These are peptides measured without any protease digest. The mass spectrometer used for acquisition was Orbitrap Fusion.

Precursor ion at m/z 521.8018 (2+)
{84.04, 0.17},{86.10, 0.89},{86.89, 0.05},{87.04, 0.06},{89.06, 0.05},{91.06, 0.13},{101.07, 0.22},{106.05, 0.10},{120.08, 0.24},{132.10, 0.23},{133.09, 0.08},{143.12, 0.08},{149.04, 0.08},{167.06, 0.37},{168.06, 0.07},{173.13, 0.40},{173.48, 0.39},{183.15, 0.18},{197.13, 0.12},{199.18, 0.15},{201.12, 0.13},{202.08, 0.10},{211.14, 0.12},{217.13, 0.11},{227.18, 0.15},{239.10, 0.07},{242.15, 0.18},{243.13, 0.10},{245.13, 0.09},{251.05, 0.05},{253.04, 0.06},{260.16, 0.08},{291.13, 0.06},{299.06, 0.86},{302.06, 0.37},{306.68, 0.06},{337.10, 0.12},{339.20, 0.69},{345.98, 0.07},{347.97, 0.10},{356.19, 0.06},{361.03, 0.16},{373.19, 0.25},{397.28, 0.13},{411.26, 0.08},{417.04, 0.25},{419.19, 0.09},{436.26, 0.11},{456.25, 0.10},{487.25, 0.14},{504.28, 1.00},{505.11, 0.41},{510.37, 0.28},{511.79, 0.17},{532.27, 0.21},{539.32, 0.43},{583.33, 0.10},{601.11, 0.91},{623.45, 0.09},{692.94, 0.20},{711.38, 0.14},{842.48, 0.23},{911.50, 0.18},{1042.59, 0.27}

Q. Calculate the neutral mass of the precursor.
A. A neutral mass of 1041.589 Da follows from (m/z − 1.00728) × 2.

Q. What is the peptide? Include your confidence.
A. SLPLQPFQL [almost certain, 98%]

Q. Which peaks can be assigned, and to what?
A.
ion	m/z
imm(Q-NH3)	84.04
imm(L/I)	86.10
imm(Q)	101.07
imm(F)	120.08
y(1)	132.10
a(2)	173.13
b(2)	201.12
y(2)-H2O	242.15
y(2)-NH3	243.13
y(2)	260.16
internal PLQ	339.20
internal QPF	373.19
b(4)	411.26
internal PLQP	436.26
y(4)-NH3	487.25
y(4)	504.28
b(5)	539.32
internal PLQPF	583.33
internal PLQPFQ	711.38
y(7)	842.48
b(8)	911.50
precursor	1042.59

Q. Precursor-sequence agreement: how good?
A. The theoretical value, m/z 521.8002, yields a relative error of +3.0 ppm.

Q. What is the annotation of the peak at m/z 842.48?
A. The peak at m/z 842.48 comes from y(7), that is, the last 7 residues (PLQPFQL), charge 1+.